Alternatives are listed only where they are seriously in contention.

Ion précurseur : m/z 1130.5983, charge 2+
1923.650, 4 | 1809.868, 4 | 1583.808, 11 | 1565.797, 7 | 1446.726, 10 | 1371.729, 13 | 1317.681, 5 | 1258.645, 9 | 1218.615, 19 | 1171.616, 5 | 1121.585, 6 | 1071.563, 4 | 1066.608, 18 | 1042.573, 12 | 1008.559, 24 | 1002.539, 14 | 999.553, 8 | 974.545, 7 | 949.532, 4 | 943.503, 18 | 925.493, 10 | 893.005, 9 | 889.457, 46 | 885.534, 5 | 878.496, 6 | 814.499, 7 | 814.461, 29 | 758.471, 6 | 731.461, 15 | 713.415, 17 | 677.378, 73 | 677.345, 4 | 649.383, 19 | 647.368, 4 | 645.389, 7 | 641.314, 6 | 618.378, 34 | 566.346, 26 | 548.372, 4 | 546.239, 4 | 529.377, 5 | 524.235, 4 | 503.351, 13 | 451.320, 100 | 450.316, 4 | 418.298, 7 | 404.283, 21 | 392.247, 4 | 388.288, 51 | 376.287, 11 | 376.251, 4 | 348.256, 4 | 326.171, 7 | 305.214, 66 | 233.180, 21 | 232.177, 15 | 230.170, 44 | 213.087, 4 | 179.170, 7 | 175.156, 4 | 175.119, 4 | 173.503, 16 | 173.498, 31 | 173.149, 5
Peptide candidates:
1. [Acetyl]-SDK[TMTpro]PDLSEVETFDK[TMTpro] | confident, 99%
Chemical formula: C87[13C]14H160N18[15N]4O35
From protein: Thymosin beta (Tmsb15b2, P97563)
Location: 2-15
Observed mass: 2259.182 Da
Order not shown by the fragments: S1-D2, P4-D5
Fragment assignments: 213.09 internal-PD | 305.21 cleaved tag | 326.17 internal-PDL | 451.32 y(1) | 566.35 y(2) | 641.31 internal-PDLSEV | 645.39 internal-DK[TMTpro]P | 649.38 a(3) | 677.38 b(3) | 713.42 y(3) | 758.47 internal-K[TMTpro]PDL | 814.46 y(4) | 889.46 b(5) | 925.49 y(5)-H2O | 943.50 y(5) | 974.55 a(6) | 999.55 y(12)-H2O++ | 1002.54 b(6) | 1008.56 y(12)++ | 1042.57 y(6) | 1071.56 b(7)-H2O | 1121.59 parent-H2O++ | 1171.62 y(7) | 1218.62 b(8) | 1258.65 y(8) | 1317.68 b(9) | 1371.73 y(9) | 1446.73 b(10) | 1565.80 y(11)-H2O | 1583.81 y(11) | 1809.87 b(13)

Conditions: Derived from Rattus norvegicus. Sample details: material: whole brain. Proteins were digested with trypsin. Acquired on Orbitrap Fusion with HCD.